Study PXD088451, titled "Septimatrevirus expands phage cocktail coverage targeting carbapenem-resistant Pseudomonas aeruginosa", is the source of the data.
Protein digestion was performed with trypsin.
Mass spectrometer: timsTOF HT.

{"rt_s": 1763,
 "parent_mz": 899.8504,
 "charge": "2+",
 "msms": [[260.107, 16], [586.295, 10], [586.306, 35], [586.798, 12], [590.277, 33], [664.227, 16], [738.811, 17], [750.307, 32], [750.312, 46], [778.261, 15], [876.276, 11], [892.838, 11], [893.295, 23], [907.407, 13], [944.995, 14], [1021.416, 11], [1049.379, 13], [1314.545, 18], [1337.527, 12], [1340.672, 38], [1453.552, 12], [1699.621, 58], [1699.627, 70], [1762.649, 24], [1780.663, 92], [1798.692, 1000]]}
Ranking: {"VC(+57.02)SDSDNDGVC(+57.02)DNVDK": 0.90}
PTMs: carbamidomethylation on C2 and carbamidomethylation on C11
Calculated monoisotopic mass: 1797.6782 Da
Error: +4.5 ppm
Matched intensity: 75%
Measured neutral mass: 1797.686 Da
Termini: one end was not made by the enzyme
Residues whose order the peaks leave open: S3-D4, S5-D6, G9-V10, D12-K16
Fragment matches:
mz,ion
590.28,y5
750.31,y6
1021.42,y9
1337.53,y12
1699.62,y15
260.11,b2
664.23,b6
778.26,b7
893.30,b8
1049.38,b10
876.28,b8-NH3
1798.69,precursor